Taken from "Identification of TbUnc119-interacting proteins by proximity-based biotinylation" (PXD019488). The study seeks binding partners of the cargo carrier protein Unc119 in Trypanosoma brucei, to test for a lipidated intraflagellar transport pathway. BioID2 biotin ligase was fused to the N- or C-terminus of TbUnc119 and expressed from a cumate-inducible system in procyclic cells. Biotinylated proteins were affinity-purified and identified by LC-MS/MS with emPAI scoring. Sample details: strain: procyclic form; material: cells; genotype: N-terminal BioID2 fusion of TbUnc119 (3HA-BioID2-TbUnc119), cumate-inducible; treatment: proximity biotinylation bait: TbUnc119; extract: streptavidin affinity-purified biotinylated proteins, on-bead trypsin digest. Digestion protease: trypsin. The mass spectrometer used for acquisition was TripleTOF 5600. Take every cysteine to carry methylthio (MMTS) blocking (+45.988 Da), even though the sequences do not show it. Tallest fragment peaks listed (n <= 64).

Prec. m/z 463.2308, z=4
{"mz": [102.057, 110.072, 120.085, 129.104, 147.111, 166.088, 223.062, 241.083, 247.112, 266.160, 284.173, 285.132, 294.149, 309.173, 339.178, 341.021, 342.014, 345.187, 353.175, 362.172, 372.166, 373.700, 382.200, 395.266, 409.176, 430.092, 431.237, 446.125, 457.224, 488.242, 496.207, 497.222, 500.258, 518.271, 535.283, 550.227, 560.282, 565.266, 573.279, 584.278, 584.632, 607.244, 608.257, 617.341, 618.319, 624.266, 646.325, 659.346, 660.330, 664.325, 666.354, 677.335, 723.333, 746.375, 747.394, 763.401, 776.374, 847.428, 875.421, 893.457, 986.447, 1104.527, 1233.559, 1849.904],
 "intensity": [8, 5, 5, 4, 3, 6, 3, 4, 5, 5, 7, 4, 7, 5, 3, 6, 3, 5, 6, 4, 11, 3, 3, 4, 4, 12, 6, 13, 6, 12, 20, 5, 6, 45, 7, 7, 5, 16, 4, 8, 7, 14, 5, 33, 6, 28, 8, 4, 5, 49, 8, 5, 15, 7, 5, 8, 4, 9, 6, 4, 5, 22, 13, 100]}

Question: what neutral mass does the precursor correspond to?
Evaluating 4 × (m/z − 1.00728) gives 1848.894 Da.

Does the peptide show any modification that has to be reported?
Yes. To report: oxidation on M2.

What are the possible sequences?
VM[Oxidation]LHAHAAQEEVSFHK
Conf.: 99%
Lower-ranked matches: none

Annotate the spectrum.
ion	m/z
y1	147.111
y2	284.173
y3	431.237
y4	518.271
y5	617.341
y5^2	309.173
y6	746.375
y6^2	373.700
y7	875.421
y10^2	573.279
y12^2	677.335
y15^3	584.278
b2	247.112
b6^2	353.175
b7	776.374
b8	847.428
b9^2	488.242
b10	1104.527
b11	1233.559
y2-H2O	266.160
y4-H2O	500.258
y8-NH3	986.447
int SFH	372.166
imm. H	110.072
Apparently also in the isolation window: KFSDSVVQSDM[Oxidation]K (3+), giving y2 294.149, y3 409.176, y4 496.207, y5 624.266, b6 664.325, y6 723.333